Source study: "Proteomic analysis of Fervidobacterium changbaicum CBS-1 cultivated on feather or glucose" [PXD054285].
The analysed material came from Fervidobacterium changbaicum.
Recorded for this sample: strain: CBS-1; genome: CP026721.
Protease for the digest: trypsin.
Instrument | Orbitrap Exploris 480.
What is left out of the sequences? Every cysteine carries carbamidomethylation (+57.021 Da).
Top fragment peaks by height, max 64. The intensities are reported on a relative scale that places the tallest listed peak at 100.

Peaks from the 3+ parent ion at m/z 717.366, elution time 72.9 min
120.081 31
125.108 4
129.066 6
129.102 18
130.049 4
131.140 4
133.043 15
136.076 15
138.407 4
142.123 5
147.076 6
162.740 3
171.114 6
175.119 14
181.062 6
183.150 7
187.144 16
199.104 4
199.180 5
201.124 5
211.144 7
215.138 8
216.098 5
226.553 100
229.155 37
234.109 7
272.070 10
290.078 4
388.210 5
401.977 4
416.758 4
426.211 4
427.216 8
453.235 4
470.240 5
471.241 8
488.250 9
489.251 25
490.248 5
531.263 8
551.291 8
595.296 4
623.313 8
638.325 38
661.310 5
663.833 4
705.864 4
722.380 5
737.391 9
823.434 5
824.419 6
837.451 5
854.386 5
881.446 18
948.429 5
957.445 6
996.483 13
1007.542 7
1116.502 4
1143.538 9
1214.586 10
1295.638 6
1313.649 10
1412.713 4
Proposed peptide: LTIDTGHVVAFDGSVSYNVR
Conf.: 0.99
Modifications: none
Chemical formula: C95H148N26O31
Matched intensity: 36%
Backbone bonds with an ion: 12 of 19
Source protein: TIGR00266 family protein (CBS1_04725, A0ABX5QRW5)
Position in protein: 155-174
Stretches of unproven order: L1-T2, I3-H7, Y17-V19
Explained peaks: 120.081 -> imm F; 136.076 -> imm Y; 175.119 -> y1; 187.144 -> a2; 215.138 -> b2; 551.291 -> y4; 638.325 -> y5; 663.833 -> b13++; 737.391 -> y6; 824.419 -> y7; 837.451 -> b8; 881.446 -> y8; 996.483 -> y9; 1007.542 -> b10; 1143.538 -> y10; 1214.586 -> y11; 1295.638 -> y12-H2O; 1313.649 -> y12; 1412.713 -> y13